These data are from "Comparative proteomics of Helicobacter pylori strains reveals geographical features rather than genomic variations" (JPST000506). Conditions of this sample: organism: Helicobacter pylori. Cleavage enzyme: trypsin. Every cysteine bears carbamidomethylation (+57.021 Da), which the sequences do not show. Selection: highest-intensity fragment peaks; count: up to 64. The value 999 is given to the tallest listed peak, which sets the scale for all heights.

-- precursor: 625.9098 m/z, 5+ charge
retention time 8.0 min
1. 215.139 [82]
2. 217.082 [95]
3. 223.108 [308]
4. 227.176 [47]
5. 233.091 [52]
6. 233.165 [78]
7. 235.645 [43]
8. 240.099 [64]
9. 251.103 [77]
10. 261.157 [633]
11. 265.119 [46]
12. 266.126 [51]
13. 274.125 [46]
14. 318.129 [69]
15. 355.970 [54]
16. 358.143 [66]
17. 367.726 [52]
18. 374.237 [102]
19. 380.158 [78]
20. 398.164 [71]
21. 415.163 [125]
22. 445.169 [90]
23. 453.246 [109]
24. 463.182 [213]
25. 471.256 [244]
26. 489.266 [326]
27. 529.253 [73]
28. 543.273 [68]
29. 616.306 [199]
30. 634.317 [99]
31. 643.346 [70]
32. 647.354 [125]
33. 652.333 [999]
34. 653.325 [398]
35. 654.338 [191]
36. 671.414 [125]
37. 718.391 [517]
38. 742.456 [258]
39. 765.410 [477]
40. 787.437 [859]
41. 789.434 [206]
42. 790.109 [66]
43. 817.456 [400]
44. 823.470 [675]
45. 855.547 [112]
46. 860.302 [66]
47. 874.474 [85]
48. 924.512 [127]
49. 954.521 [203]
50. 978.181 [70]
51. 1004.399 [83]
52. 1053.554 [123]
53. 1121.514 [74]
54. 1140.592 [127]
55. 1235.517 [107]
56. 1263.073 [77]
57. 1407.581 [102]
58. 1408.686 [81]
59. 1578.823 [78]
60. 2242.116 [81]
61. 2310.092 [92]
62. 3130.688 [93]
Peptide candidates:
1. KASTTYIATDEDREGEAIGYHVACLIGGK (90%)
Calculated mass: 3124.5135 Da
Explained peaks:
652.333  b6
261.157  y3
718.391  y7
765.410  b7
817.456  y8
653.325  b6 13C
489.266  b5
471.256  b5-H2O
954.521  y9
654.338  b6 13C2
647.354  y6
374.237  y4
634.317  b6-H2O
235.645  y5-NH3^2